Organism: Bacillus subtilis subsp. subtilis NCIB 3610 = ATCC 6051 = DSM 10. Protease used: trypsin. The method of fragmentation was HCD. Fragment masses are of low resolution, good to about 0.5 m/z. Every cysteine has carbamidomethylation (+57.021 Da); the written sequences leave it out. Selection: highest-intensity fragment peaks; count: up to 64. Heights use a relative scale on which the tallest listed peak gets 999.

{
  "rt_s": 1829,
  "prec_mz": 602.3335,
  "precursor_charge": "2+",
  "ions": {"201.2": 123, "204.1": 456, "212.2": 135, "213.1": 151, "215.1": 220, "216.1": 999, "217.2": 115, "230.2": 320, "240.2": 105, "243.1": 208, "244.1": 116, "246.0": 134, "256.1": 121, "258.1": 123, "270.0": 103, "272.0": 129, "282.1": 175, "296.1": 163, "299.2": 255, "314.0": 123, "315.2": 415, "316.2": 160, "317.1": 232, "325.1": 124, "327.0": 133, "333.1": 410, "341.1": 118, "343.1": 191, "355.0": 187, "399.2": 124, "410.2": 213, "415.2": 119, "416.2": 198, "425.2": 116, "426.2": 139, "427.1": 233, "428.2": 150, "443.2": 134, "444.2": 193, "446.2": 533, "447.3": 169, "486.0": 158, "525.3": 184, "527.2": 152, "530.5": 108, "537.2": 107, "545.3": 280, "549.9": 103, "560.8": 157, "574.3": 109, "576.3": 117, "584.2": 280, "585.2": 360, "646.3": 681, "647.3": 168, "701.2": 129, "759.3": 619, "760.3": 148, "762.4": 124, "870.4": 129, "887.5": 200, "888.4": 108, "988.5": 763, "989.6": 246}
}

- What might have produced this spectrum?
  SQTQLTVIEGK (near certain, 99%)

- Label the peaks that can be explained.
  {"216.1": "b(2)", "988.5": "y(9)", "646.3": "y(6)", "759.3": "y(7)", "446.2": "y(4)", "204.1": "y(2)", "333.1": "y(3)", "545.3": "y(5)", "989.6": "y(9) isotope", "427.1": "b(4)-H2O", "317.1": "b(3)", "887.5": "y(8)", "444.2": "y(8)^2+", "447.3": "y(4) isotope", "647.3": "y(6) isotope", "760.3": "y(7) isotope", "870.4": "y(8)-NH3", "888.4": "y(8) isotope"}

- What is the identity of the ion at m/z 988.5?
  You are looking at y(9) at m/z 988.5, which corresponds to the last 9 residues (TQLTVIEGK), charge 1+.

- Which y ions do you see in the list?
  y2, y3, y4, y5, y6, y7, y8 and y9.